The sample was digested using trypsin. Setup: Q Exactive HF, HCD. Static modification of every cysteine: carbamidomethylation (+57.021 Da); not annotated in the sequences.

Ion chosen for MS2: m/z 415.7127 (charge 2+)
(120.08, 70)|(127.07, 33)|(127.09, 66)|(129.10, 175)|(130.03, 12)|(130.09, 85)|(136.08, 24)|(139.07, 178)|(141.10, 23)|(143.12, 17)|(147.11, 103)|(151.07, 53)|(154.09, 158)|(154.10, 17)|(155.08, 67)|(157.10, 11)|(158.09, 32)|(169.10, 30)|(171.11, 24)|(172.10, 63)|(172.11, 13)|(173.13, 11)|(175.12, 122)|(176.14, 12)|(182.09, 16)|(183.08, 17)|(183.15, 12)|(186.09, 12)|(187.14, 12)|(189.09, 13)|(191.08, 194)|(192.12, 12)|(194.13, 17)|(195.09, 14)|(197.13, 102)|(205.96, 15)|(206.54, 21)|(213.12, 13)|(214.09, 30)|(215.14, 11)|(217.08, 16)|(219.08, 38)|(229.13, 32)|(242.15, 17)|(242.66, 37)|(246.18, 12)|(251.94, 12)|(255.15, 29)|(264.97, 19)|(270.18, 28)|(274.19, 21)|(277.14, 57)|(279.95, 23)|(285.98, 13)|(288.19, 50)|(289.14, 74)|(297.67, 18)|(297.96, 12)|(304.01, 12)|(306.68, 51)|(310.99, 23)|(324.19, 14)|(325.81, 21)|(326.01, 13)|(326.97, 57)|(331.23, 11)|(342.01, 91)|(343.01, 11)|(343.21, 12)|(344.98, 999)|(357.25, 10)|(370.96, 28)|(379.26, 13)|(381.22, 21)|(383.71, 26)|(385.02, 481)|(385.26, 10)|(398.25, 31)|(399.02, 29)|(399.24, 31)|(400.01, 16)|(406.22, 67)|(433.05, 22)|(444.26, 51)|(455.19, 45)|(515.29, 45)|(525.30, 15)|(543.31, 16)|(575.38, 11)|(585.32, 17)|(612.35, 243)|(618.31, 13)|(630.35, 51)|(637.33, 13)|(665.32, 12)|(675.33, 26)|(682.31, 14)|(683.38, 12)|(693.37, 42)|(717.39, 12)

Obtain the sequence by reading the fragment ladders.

Converting the precursor at m/z 415.7127 (2+) to neutral mass gives 829.411 Da.

The y-ion series, read from the C-terminus, with a start of 19.018 (water plus a proton):
y1 175.12: +156.10 = R
y3 343.21: +168.09 = tentatively A + P, order unknown
y4 444.26: +101.05 = T
y5 515.29: +71.03 = A
y6 612.35: +97.06 = P
y7 683.38: +71.03 = A
Delta (MH+ - last y): 147.04 = M(+15.99)

Combined: M[Oxidation]APAT<gap 168.09>R. These steps give only the mass of each gap.

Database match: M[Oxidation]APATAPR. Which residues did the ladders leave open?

- AP: calculated 168.090, observed 168.09
The whole peptide comes to 829.412 Da, against 829.411 measured.

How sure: very strong, 99%
Peak assignments:
- y1+, 175.12
- y3+, 343.21
- y4+, 444.26
- y5+, 515.29
- y6+, 612.35
- y6++, 306.68
- y7+, 683.38
- b2+, 219.08
- y1-NH3+, 158.09
- y2-NH3+, 255.15
- y6-H2O++, 297.67
- b2-CH4SO+, 155.08
- a2+, 191.08
- precursor-CH4SO++, 383.71